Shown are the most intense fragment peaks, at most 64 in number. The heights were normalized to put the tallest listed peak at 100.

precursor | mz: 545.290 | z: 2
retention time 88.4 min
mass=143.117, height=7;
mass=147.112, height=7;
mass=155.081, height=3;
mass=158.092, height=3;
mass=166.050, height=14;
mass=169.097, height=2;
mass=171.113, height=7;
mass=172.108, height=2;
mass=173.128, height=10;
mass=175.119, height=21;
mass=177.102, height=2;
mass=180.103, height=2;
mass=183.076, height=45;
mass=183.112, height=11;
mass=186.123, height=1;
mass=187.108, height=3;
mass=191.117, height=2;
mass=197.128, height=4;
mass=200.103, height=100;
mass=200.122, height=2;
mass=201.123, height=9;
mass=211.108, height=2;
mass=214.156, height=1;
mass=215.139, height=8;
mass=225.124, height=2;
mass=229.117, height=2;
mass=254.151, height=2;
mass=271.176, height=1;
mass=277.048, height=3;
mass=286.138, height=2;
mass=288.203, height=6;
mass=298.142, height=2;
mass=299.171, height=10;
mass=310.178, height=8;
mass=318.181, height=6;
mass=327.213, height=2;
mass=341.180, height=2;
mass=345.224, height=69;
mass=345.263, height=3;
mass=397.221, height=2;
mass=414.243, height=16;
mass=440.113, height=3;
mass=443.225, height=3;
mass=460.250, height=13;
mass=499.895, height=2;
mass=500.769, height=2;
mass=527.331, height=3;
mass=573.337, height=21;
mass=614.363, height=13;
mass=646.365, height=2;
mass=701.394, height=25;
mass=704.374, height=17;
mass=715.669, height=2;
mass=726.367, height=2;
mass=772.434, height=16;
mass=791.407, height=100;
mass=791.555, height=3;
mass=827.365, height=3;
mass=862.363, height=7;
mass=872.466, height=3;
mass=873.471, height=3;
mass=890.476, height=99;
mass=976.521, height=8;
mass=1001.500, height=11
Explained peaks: 175.119 = y1; 288.203 = y2; 345.224 = y3; 460.250 = y4; 573.337 = y5; 704.374 = y6; 791.407 = y7; 890.476 = y8; 200.103 = b2; 299.171 = b3; 158.092 = y1-NH3; 327.213 = y3-H2O; 443.225 = y4-NH3; 872.466 = y8-H2O; 1001.500 = y9-NH3; 500.769 = y9-H2O^2; 183.076 = b2-NH3; 172.108 = a2; 271.176 = a3; 143.117 = int GI-CO; 169.097 = int VS-H2O; 171.113 = int GI; 187.108 = int VS; 201.123 = int LD-CO; 229.117 = int LD; 286.138 = int LDG
Interpretation: AQVSMLDGIR, probability 99%
Backbone bonds with an ion: 8 of 9
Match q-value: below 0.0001
From protein: Ribosome-recycling factor (frr, P61302)
Protein positions: 33-42

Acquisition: Conditions of this sample: organism: Bdellovibrio bacteriovorus; material: cells; extract: whole cell extract; method: Q Exactive, HCD, 120 min gradient. The digestion used trypsin. Fragmentation method: HCD.